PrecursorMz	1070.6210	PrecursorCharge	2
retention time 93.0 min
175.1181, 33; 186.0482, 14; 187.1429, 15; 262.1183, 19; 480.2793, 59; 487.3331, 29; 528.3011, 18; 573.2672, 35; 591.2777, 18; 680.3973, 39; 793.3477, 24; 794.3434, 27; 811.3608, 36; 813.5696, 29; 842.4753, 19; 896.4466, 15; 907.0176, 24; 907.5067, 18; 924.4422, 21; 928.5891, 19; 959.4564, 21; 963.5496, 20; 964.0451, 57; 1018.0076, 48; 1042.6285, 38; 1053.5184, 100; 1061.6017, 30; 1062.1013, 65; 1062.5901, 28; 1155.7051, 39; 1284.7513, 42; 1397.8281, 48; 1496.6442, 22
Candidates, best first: {"TIIEASQLELNDKVVAIKR": "99%"}
PTMs: none
Calculated monoisotopic mass: 2139.2263 Da
Precursor error: +0.5 ppm
Intensity explained: 44%
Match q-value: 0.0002
Protein match: Small ribosomal subunit protein uS5 (rpsE, C0CVH0)
Residues: 4-22
Precursor neutral mass: 2139.227 Da
Residues whose order the peaks leave open: T1-I2, S6-Q7, K13-V15, A16-K18
Fragment ions:
ion	m/z
y_1	175.1181
y_4	487.3331
y_7	813.5696
y_8	928.5891
y_9	1042.6285
y_10	1155.7051
y_11	1284.7513
y_12	1397.8281
y_15 2+	842.4753
y_16 2+	907.0176
y_17 2+	963.5496
b_5	528.3011
a_2	187.1429
precursor-H2O 2+	1061.6017
precursor-NH3 2+	1062.1013

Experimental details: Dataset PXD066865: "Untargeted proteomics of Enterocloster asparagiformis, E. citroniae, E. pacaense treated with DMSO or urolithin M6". Sample details: material: cell lysate; treatment: vehicle (DMSO); time: 4 h. Digestion of the proteins employed trypsin. MS instrument: Orbitrap Fusion.